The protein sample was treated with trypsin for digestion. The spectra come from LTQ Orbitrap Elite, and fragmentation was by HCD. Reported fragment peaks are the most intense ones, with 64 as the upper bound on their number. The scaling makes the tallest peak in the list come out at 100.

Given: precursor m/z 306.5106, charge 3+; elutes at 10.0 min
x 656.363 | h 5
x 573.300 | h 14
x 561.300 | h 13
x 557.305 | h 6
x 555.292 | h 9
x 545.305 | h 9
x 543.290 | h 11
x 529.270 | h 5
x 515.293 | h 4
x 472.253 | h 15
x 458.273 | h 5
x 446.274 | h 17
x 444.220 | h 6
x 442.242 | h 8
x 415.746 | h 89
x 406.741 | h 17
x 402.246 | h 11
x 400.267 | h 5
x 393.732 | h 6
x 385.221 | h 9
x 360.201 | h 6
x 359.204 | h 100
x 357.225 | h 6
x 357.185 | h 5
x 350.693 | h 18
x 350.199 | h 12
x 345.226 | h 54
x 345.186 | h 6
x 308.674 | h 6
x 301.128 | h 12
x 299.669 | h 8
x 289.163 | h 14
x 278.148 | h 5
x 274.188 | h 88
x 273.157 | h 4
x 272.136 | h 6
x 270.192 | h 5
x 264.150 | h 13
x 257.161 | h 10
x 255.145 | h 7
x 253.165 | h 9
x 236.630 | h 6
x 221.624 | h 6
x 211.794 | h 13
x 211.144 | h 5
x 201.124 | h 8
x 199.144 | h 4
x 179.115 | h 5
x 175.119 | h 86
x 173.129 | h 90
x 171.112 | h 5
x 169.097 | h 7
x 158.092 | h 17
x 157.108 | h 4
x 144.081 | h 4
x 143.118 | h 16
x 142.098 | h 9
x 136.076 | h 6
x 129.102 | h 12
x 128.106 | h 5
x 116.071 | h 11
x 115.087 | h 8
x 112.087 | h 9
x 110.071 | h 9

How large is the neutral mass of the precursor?
916.510 Da [(m/z − 1.00728) × 3].

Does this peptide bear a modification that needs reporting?
The answer is no.

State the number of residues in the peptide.
The peptide has 8 residues.

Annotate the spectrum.
112.087 (immonium R-17) | 143.118 (int. AV-28) | 157.108 (y1-18) | 158.092 (y1-17) | 171.112 (int. AV) | 173.129 (a2) | 175.119 (y1) | 179.115 (b3^2) | 201.124 (b2) | 236.630 (b4^2) | 257.161 (y2-17) | 270.192 (int. LR) | 272.136 (int. RD) | 274.188 (y2) | 278.148 (b5-18^2) | 345.226 (y3) | 350.199 (y6-18^2) | 350.693 (y6-17^2) | 357.225 (b3) | 359.204 (y6^2) | 385.221 (int. LRD) | 406.741 (y7-18^2) | 415.746 (y7^2) | 444.220 (int. RDTA) | 446.274 (y4) | 472.253 (b4) | 543.290 (y5-18) | 545.305 (a5) | 555.292 (b5-18) | 561.300 (y5) | 573.300 (b5)

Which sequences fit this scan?
SLRDTAVR
Probability: 0.99

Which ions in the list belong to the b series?
b2, b3, b4 and b5.

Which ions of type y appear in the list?
y1, y2, y3, y4, y5, y6 and y7.

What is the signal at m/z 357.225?
m/z 357.225 is labelled b3, which refers to the first 3 residues (SLR), charge 1+.